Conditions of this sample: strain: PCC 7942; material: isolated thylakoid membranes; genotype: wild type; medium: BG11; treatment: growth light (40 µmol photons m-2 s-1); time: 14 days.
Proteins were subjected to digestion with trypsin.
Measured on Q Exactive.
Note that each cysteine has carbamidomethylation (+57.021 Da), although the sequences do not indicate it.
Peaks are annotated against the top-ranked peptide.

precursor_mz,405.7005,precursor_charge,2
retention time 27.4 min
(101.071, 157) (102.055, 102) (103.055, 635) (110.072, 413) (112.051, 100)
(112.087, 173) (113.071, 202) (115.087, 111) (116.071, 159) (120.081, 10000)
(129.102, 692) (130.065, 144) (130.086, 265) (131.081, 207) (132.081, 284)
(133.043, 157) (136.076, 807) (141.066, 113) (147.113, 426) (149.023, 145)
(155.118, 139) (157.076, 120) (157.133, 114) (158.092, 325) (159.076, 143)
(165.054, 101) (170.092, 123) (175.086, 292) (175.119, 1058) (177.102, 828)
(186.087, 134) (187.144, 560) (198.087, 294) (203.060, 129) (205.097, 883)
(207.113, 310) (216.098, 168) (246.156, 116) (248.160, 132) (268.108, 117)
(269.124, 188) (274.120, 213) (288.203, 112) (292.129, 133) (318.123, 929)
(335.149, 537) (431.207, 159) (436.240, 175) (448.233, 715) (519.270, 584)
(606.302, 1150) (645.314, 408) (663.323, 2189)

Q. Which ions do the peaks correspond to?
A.
| m/z | ion |
|---|---|
| 175.119 | y_1 +R |
| 335.149 | y_2 +C |
| 448.233 | y_3 +I |
| 519.270 | y_4 +A |
| 606.302 | y_5 +S |
| 663.323 | y_6 +G |
| 205.097 | b_2 +FG |
| 292.129 | b_3 +S |
| 158.092 | y_1-NH3 |
| 318.123 | y_2-NH3 |
| 431.207 | y_3-NH3 |
| 645.314 | y_6-H2O |
| 274.120 | b_3-H2O |
| 177.102 | a_2 |
| 131.081 | int SA-CO |
| 141.066 | int SA-H2O |
| 159.076 | int SA |
| 198.087 | int GSA-H2O |
| 216.098 | int GSA |
| 112.087 | immonium R-NH3 |
| 120.081 | immonium F |
| 133.043 | immonium C(cam) |

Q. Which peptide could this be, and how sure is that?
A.
- FGSAICR (confidence 0.99)

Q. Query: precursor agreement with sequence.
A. +1.3 ppm, based on a calculated m/z of 405.7000.

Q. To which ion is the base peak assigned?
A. Assignment for m/z 120.081: immonium F, i.e. the immonium ion of phenylalanine.

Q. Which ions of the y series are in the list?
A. y1, y2, y3, y4, y5 and y6.